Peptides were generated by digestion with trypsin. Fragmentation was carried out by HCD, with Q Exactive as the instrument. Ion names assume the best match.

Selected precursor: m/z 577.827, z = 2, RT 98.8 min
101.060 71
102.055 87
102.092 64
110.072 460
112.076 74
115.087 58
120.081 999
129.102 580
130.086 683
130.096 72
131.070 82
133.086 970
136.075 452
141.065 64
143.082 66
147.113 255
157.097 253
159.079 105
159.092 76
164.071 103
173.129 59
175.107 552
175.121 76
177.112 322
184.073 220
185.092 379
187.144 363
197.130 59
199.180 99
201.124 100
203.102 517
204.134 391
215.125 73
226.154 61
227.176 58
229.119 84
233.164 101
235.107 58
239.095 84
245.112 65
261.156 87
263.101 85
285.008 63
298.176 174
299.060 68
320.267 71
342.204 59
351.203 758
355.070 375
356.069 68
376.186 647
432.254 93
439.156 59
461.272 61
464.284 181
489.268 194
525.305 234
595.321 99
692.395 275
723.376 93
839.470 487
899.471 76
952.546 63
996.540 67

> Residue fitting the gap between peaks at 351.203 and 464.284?
With a residue mass of 113.084, leucine or isoleucine (L/I) matches the gap of 113.081.

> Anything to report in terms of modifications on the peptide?
No.

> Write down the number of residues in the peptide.
The peptide has 10 residues.

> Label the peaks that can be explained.
147.113 = y1, 204.134 = y2, 351.203 = y3, 464.284 = y4, 692.395 = y6, 839.470 = y7, 952.546 = y8, 203.102 = b2, 129.102 = y1-H2O, 130.086 = y1-NH3, 185.092 = b2-H2O, 298.176 = b3-H2O, 175.107 = a2, 199.180 = internal LI-CO, 201.124 = internal DL-CO, 227.176 = internal LI, 229.119 = internal DL, 235.107 = internal FD-CO, 263.101 = internal FD, 342.204 = internal DLI, 376.186 = internal IFD, 489.268 = internal IFDL, 120.081 = F immonium

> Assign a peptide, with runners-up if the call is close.
TTIFDLIFGK
Confidence in the match: 0.99
Other contenders: none

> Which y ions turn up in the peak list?
y1, y2, y3, y4, y6, y7 and y8.

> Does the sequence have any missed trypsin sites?
None present.

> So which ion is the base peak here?
m/z 120.081 represents F immonium, namely the immonium ion of phenylalanine.

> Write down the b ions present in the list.
b2.